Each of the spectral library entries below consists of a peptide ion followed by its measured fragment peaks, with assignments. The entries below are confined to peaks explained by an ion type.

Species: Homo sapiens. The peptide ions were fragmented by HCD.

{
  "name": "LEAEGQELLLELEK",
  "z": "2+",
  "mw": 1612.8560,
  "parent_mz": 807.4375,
  "peaks": [[129.102,30,"y1-H2O"],[130.086,13,"y1-NH3"],[147.113,25,"y1"],[173.092,13,"internal EA-CO"],[186.087,5,"internal GQ"],[201.087,17,"internal EA"],[215.139,66,"a2"],[240.097,14,"internal QE-H2O"],[243.133,100,"b2"],[258.108,14,"internal QE"],[258.145,10,"y2-H2O"],[276.155,12,"y2"],[297.119,11,"internal EGQ-H2O"],[314.171,29,"b3"],[315.131,6,"internal EGQ"],[386.167,11,"internal AEGQ"],[389.239,24,"y3"],[518.281,31,"y4"],[628.289,5,"b6"],[631.364,32,"y5"],[744.457,30,"y6"],[852.415,5,"b8-H2O"],[857.538,26,"y7"],[983.501,10,"b9"],[986.579,33,"y8"],[1097.594,5,"y9-NH3"],[1114.620,13,"y9"],[1171.659,50,"y10"],[1300.696,19,"y11"],[1371.737,35,"y12"]]
}
Conf.: 0.99

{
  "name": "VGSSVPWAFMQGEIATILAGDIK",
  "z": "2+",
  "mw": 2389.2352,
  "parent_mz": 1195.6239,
  "peaks": [[147.112,7,"y1"],[244.127,9,"b3"],[256.145,18,"internal PW-CO"],[260.196,30,"y2"],[284.138,45,"internal PW"],[303.163,6,"a4"],[313.150,57,"b4-H2O"],[331.160,33,"b4"],[355.175,54,"internal PWA"],[402.233,36,"a5"],[412.218,35,"b5-H2O"],[430.228,23,"b5"],[432.244,24,"y4"],[454.240,8,"internal VPWA"],[502.243,30,"internal PWAF"],[503.285,37,"y5"],[616.363,42,"y6"],[633.281,16,"internal PWAFM"],[695.347,6,"b7-H2O"],[729.450,18,"y7"],[761.341,21,"internal PWAFMQ"],[766.382,12,"b8-H2O"],[784.391,7,"b8"],[830.497,27,"y8"],[901.533,32,"y9"],[913.453,8,"b9-H2O"],[972.499,8,"y18-NH3^2"],[981.010,100,"y18^2"],[1014.619,24,"y10"],[1143.659,12,"y11"],[1200.681,67,"y12"],[1311.719,14,"y13-NH3"],[1328.741,35,"y13"],[1459.780,54,"y14"],[1606.849,45,"y15"],[1677.885,35,"y16"],[1961.025,60,"y18"]]
}
Conf.: 0.99

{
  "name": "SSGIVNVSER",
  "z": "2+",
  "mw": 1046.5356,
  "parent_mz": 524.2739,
  "peaks": [[143.117,10,"internal GI-CO"],[147.076,9,"a2"],[157.061,5,"b2-H2O"],[171.112,3,"internal GI"],[175.071,7,"b2"],[175.118,7,"y1"],[214.082,18,"b3-H2O"],[214.116,2,"internal VN"],[232.092,16,"b3"],[258.146,2,"internal SGI"],[304.159,2,"y2"],[317.181,22,"a4"],[327.163,3,"b4-H2O"],[345.176,8,"b4"],[374.165,1,"y3-NH3"],[391.193,17,"y3"],[444.242,3,"b5"],[490.262,13,"y4"],[587.276,4,"y5-NH3"],[604.304,48,"y5"],[686.346,3,"y6-NH3"],[703.371,100,"y6"],[816.453,8,"y7"],[873.477,31,"y8"]]
}
Conf.: 0.99